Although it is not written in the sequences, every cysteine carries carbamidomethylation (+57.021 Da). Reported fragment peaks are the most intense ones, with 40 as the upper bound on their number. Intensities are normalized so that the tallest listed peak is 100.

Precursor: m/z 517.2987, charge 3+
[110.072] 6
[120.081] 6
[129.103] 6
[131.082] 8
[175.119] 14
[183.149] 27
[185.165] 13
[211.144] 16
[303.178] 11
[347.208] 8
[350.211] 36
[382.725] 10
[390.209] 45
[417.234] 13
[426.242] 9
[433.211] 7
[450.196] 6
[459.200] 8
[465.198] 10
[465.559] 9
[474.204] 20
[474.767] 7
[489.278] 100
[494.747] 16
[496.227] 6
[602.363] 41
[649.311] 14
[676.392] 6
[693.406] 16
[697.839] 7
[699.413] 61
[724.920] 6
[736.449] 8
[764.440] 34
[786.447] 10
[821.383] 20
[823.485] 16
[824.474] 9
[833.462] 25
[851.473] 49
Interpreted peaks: {"175.119": "y1", "183.149": "internal PI-CO", "211.144": "internal PI", "303.178": "y3", "347.208": "b7²⁺", "350.211": "y7²⁺", "382.725": "b8²⁺", "390.209": "y4", "417.234": "b9-H2O²⁺", "426.242": "b9²⁺", "474.767": "b10²⁺", "489.278": "y5", "602.363": "y6", "676.392": "y14²⁺", "693.406": "b7", "699.413": "y7", "724.920": "y15²⁺", "736.449": "a8", "764.440": "b8", "786.447": "y8", "833.462": "b9-H2O", "851.473": "b9"}
Peptide candidates:
- TPVRPAAASPIVSGAR [0.99]
Chemical formula: C67H116N22O20; Calculated mass: 1548.8736 Da; Protein: Lysine-specific demethylase 2A (KDM2A, Q9Y2K7); Taxon: Homo sapiens; Order not shown by the fragments: V3-A7, G14-A15

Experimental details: In terms of species, the sample is from Homo sapiens. Sample details: run type: fraction series; strain: Hep3B; material: cells; health: hepatocellular carcinoma; method: Q Exactive, data-dependent LC-MS/MS; fraction: fraction 9. Tandem mass spectra were obtained by HCD.